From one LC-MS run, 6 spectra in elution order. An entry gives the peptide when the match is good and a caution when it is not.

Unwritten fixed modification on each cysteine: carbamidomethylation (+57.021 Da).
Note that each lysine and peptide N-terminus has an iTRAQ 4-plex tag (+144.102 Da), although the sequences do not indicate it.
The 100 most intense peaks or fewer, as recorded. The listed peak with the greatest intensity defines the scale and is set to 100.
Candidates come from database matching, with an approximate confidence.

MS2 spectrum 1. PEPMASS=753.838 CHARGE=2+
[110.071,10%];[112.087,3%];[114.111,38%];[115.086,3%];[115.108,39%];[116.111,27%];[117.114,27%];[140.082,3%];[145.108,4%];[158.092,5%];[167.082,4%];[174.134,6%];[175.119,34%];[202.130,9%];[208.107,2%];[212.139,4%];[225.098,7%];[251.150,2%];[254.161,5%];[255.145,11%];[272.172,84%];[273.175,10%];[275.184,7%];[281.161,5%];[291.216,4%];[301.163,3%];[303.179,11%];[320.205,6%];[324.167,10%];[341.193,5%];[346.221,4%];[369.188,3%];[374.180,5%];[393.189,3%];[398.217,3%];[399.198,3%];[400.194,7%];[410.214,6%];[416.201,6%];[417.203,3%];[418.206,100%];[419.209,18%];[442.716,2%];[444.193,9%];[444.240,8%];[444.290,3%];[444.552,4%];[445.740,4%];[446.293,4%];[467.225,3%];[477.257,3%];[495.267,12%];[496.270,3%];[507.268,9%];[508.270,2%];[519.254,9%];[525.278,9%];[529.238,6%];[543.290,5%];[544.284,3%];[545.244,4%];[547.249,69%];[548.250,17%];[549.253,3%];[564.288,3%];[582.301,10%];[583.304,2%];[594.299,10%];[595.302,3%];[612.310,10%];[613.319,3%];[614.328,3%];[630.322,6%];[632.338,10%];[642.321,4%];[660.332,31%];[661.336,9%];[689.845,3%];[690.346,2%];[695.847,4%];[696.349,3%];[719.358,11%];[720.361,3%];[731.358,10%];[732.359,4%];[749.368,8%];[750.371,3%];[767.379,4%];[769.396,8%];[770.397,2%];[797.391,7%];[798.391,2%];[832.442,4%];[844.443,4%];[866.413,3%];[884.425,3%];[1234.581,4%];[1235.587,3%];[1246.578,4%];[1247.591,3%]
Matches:
* GTDELHSPSS[Phospho]PR	95%
Interpreted peaks: imm H at 110.071, imm R-NH3 at 112.087, reporter at 114.111, reporter at 115.108, reporter at 116.111, reporter at 117.114, cleaved tag at 145.108, y1-NH3 at 158.092, a1 at 174.134, y1 at 175.119, b1 at 202.130, int. HS at 225.098, int. LH at 251.150, y2-H2O at 254.161, y2-NH3 at 255.145, y2 at 272.172, y2 M+1 at 273.175, a2 at 275.184, b2 at 303.179, y3-H3PO4 at 341.193, b6++ at 399.198, b3-H2O at 400.194, b3 at 418.206, b3 M+1 at 419.209, b7++ at 442.716, int. ELHS at 467.225, a4 at 519.254, y5-H3PO4 at 525.278, b4-H2O at 529.238, y9++ at 545.244, b4 at 547.249, b4 M+1 at 548.250, b4 M+2 at 549.253, y6-H3PO4 at 612.310, y6-H3PO4 M+1 at 613.319, a5 at 632.338, b5-H2O at 642.321, b5 at 660.332, b5 M+1 at 661.336, y7-H3PO4 at 749.368, y7-H3PO4 M+1 at 750.371, a6 at 769.396, a6 M+1 at 770.397, b6 at 797.391, b6 M+1 at 798.391, b7-H2O at 866.413, b7 at 884.425, b11-H3PO4 at 1234.581, b11-H3PO4 M+1 at 1235.587

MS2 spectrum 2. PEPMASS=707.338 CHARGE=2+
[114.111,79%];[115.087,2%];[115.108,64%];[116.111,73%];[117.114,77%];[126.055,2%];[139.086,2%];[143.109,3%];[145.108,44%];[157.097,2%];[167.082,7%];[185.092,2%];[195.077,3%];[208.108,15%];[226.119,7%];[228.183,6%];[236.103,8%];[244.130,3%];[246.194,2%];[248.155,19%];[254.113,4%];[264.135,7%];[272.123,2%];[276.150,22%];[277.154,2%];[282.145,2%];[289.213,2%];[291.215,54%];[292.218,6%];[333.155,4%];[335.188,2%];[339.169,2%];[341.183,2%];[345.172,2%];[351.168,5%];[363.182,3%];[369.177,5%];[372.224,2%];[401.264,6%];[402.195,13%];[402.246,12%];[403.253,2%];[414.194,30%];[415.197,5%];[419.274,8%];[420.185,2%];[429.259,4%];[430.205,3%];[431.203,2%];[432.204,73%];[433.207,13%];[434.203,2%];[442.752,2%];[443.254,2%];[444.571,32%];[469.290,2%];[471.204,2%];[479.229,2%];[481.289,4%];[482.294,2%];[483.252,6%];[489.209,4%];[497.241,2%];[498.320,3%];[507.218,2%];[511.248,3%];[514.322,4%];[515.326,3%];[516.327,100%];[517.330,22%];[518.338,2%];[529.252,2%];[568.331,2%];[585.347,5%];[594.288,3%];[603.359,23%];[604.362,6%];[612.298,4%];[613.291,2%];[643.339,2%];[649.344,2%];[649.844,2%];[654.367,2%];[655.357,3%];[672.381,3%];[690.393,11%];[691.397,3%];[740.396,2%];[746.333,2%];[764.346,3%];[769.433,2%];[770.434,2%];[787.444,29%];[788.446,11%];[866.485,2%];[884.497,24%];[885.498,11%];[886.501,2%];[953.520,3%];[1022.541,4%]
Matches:
* MSS[Phospho]PPSSPQK	98%
Interpreted peaks: reporter at 114.111, reporter at 115.108, reporter at 116.111, reporter at 117.114, cleaved tag at 145.108, int. PS-CO at 157.097, int. PS-H2O at 167.082, int. PS at 185.092, int. PQ at 226.119, a1 at 248.155, int. PSS-H2O at 254.113, int. PPS-H2O at 264.135, int. PSS at 272.123, b1 at 276.150, b1 M+1 at 277.154, int. PPS at 282.145, y1 at 291.215, y1 M+1 at 292.218, a2 at 335.188, b2-H2O at 345.172, b2 at 363.182, int. PPSS at 369.177, y2-H2O at 401.264, y2-NH3 at 402.246, y2-NH3 M+1 at 403.253, y2 at 419.274, b3-H3PO4 at 432.204, b3-H3PO4 M+1 at 433.207, b3-H3PO4 M+2 at 434.203, y7++ at 442.752, y7++ M+1 at 443.254, int. PSSPQ at 497.241, y3-H2O at 498.320, y3 at 516.327, y3 M+1 at 517.330, y3 M+2 at 518.338, b4-H3PO4 at 529.252, y4-H2O at 585.347, int. PPSSPQ at 594.288, y4 at 603.359, y4 M+1 at 604.362, y5-H2O at 672.381, y5 at 690.393, y5 M+1 at 691.397, y6-H2O at 769.433, y6-H2O M+1 at 770.434, y6 at 787.444, y6 M+1 at 788.446, y7-H2O at 866.485, y7 at 884.497, y7 M+1 at 885.498, y7 M+2 at 886.501, y8-H3PO4 at 953.520

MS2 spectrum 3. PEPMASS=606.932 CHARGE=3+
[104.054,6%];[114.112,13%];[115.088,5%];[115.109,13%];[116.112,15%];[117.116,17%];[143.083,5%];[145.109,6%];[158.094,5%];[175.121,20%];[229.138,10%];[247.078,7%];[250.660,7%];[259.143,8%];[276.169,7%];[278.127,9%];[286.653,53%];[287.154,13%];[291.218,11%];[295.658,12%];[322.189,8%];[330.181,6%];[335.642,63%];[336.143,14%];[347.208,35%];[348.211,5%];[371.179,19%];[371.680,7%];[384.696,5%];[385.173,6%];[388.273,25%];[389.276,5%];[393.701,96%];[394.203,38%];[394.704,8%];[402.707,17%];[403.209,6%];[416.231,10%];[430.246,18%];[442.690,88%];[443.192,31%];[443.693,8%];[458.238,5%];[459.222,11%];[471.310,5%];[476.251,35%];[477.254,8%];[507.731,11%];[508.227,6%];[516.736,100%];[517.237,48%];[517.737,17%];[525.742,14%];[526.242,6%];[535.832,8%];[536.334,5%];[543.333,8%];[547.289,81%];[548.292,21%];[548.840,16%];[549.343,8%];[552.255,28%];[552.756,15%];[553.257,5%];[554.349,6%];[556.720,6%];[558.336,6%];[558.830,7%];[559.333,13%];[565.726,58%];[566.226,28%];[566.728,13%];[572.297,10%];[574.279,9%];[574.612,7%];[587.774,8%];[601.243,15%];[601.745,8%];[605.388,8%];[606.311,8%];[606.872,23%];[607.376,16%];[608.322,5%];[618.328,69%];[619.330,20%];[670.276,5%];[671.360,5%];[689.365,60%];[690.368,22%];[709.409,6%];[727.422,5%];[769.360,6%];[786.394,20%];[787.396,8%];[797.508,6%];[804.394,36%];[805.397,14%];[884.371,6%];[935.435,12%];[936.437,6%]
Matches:
* S[Phospho]RSDVDMDAAAEATR	55%
* SRS[Phospho]DVDMDAAAEATR	40%
Same sequence; the site is what is uncertain.
Interpreted peaks (first sequence): imm M at 104.054, reporter at 114.112, int. AA-CO at 115.088, reporter at 115.109, reporter at 116.112, reporter at 117.116, int. AA at 143.083, cleaved tag at 145.109, y1-NH3 at 158.094, y1 at 175.121, b3-H3PO4++ at 229.138, int. DM at 247.078, y2-NH3 at 259.143, y2 at 276.169, b3++ at 278.127, b4-H3PO4++ at 286.653, b4-H3PO4++ M+1 at 287.154, y3-NH3 at 330.181, b4++ at 335.642, b4++ M+1 at 336.143, y3 at 347.208, y3 M+1 at 348.211, b5++ at 385.173, b6-H3PO4++ at 393.701, b6-H3PO4++ M+1 at 394.203, b6-H3PO4++ M+2 at 394.704, b6++ at 442.690, b6++ M+1 at 443.192, b6++ M+2 at 443.693, y4-H2O at 458.238, y4-NH3 at 459.222, y4 at 476.251, y4 M+1 at 477.254, b8-H3PO4++ at 516.736, b8-H3PO4++ M+1 at 517.237, b8-H3PO4++ M+2 at 517.737, y5 at 547.289, y5 M+1 at 548.292, b9-H3PO4++ at 552.255, b9-H3PO4++ M+1 at 552.756, b9-H3PO4++ M+2 at 553.257, b8-H2O++ at 556.720, b8++ at 565.726, b8++ M+1 at 566.226, b8++ M+2 at 566.728, b4-H3PO4 at 572.297, precursor-H3PO4+++ at 574.279, precursor-H3PO4+++ M+1 at 574.612, b10-H3PO4++ at 587.774, b9++ at 601.243, b9++ M+1 at 601.745, y6 at 618.328, y6 M+1 at 619.330, b4 at 670.276, b5-H3PO4 at 671.360, y7 at 689.365, y7 M+1 at 690.368, b6-H3PO4 at 786.394, b6-H3PO4 M+1 at 787.396, y8 at 804.394, y8 M+1 at 805.397, b6 at 884.371, y9 at 935.435, y9 M+1 at 936.437

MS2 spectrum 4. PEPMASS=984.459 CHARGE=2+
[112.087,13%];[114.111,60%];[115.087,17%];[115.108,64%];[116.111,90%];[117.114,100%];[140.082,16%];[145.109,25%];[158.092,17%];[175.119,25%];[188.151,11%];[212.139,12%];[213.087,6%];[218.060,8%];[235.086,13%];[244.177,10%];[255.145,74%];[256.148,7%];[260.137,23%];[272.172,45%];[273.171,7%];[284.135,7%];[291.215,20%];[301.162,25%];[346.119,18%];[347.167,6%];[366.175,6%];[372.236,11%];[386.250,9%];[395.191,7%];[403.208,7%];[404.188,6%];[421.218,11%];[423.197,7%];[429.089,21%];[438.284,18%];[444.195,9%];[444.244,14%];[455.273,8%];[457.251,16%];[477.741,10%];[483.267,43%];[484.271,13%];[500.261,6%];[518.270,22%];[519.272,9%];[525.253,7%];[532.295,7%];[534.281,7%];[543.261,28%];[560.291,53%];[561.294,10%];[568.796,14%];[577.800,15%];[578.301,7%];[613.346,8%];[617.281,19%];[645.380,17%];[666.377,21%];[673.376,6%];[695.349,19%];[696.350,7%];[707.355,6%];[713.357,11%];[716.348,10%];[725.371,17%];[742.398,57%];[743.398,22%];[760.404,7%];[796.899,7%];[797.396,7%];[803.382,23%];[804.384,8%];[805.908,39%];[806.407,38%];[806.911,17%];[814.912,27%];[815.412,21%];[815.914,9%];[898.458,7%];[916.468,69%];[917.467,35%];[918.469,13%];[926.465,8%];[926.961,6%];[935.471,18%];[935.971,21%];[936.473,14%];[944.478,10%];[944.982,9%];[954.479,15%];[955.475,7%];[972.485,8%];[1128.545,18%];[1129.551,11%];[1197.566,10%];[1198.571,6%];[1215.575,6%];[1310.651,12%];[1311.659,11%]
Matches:
* DSGRLS[Phospho]PDLSVCGQPR	99%
Interpreted peaks: imm R-NH3 at 112.087, reporter at 114.111, reporter at 115.108, reporter at 116.111, reporter at 117.114, cleaved tag at 145.109, y1-NH3 at 158.092, y1 at 175.119, int. PD at 213.087, int. CG at 218.060, y2-NH3 at 255.145, y2-NH3 M+1 at 256.148, b1 at 260.137, y2 at 272.172, y2 M+1 at 273.171, int. SGR at 301.162, int. CGQ at 346.119, b2 at 347.167, b3 at 404.188, y4 at 457.251, b8-H3PO4++ at 477.741, a4 at 532.295, b9-H3PO4++ at 534.281, b4-NH3 at 543.261, b4 at 560.291, b4 M+1 at 561.294, b10-H3PO4++ at 577.800, b10-H3PO4++ M+1 at 578.301, y5 at 617.281, a5 at 645.380, b5 at 673.376, b12-H3PO4++ at 707.355, y6 at 716.348, b6-H3PO4 at 742.398, b6-H3PO4 M+1 at 743.398, y7 at 803.382, y7 M+1 at 804.384, y15-H3PO4++ at 805.908, y15-H3PO4++ M+1 at 806.407, y15-H3PO4++ M+2 at 806.911, y8-H2O at 898.458, y8 at 916.468, y8 M+1 at 917.467, y8 M+2 at 918.469, precursor-H3PO4++ at 935.471, precursor-H3PO4++ M+1 at 935.971, precursor-H3PO4++ M+2 at 936.473, b8-H3PO4 at 954.479, b8-H3PO4 M+1 at 955.475, y10 at 1128.545, y10 M+1 at 1129.551, y11-H3PO4 at 1197.566, y11-H3PO4 M+1 at 1198.571, y12-H3PO4 at 1310.651, y12-H3PO4 M+1 at 1311.659

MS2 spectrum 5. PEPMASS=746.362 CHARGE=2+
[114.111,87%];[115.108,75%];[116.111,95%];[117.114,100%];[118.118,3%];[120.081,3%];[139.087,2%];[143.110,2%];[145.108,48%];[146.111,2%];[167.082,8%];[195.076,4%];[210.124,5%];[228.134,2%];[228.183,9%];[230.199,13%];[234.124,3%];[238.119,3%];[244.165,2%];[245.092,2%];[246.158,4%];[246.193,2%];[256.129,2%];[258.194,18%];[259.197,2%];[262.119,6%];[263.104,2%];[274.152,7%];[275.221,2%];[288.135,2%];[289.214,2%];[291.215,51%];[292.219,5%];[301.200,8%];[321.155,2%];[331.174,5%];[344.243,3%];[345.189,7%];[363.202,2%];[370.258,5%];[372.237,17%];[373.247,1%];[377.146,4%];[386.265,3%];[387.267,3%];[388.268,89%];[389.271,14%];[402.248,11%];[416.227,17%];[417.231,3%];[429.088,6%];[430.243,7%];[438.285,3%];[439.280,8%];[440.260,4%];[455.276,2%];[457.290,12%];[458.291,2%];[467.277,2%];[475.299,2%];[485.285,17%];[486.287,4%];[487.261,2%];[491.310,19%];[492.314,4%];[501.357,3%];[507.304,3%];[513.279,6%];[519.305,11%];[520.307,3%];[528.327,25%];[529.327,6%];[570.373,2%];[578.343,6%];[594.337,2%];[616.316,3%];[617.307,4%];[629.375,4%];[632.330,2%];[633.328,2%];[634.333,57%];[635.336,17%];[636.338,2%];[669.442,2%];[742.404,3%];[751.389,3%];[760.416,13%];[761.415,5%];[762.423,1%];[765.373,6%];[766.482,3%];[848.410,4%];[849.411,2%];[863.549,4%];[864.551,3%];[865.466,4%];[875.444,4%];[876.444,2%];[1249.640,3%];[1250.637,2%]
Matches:
* LNFDMTAS[Phospho]PK	98%
Interpreted peaks: reporter at 114.111, reporter at 115.108, reporter at 116.111, reporter at 117.114, reporter M+1 at 118.118, imm F at 120.081, cleaved tag at 145.108, cleaved tag M+1 at 146.111, a1 at 230.199, int. NF-CO at 234.124, b1 at 258.194, b1 M+1 at 259.197, int. NF at 262.119, int. FD at 263.104, y1 at 291.215, y1 M+1 at 292.219, a2 at 344.243, y2-H2O at 370.258, b2 at 372.237, b2 M+1 at 373.247, int. NFD at 377.146, y2 at 388.268, y2 M+1 at 389.271, y3-H3PO4 at 457.290, y3-H3PO4 M+1 at 458.291, a3 at 491.310, a3 M+1 at 492.314, b3 at 519.305, b3 M+1 at 520.307, y4-H3PO4 at 528.327, y4-H3PO4 M+1 at 529.327, b4-NH3 at 617.307, y5-H3PO4 at 629.375, b4 at 634.333, b4 M+1 at 635.336, b4 M+2 at 636.338, y6-H3PO4 at 760.416, y6-H3PO4 M+1 at 761.415, y6-H3PO4 M+2 at 762.423, b5 at 765.373, b6-H2O at 848.410, b6-H2O M+1 at 849.411, y7-H3PO4 at 875.444, y7-H3PO4 M+1 at 876.444

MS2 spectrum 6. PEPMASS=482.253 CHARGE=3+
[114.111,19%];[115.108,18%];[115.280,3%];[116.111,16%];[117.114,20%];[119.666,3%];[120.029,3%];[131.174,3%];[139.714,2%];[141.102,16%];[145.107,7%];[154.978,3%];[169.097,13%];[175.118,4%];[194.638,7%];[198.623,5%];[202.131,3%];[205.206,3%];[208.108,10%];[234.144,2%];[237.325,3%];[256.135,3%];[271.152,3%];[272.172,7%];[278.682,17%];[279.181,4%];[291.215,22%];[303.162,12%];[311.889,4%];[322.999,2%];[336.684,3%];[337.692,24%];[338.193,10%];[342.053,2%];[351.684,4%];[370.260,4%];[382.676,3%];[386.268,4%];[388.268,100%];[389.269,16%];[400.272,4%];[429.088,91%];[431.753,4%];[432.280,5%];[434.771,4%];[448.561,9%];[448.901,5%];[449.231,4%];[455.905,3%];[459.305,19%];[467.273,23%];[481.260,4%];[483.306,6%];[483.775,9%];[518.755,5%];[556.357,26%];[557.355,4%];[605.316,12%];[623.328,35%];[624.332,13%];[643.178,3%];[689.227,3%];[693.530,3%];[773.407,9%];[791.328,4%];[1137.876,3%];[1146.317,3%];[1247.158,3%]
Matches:
* GPPASS[Phospho]PAPAPK	85%
* GPPAS[Phospho]SPAPAPK	15%
Same sequence; the site is what is uncertain.
Interpreted peaks (first sequence): reporter at 114.111, reporter at 115.108, reporter at 116.111, reporter at 117.114, int. PA-CO at 141.102, cleaved tag at 145.107, int. PA at 169.097, y2++ at 194.638, b1 at 202.131, y4++ at 278.682, y4++ M+1 at 279.181, y1 at 291.215, y2-H2O at 370.260, y2 at 388.268, y2 M+1 at 389.269, y3 at 459.305, b4 at 467.273, y4 at 556.357, y4 M+1 at 557.355, b6-H3PO4 at 623.328, b6-H3PO4 M+1 at 624.332

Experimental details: Origin (species): Homo sapiens. Protease for the digest: trypsin. The instrument in this experiment was LTQ Orbitrap Velos.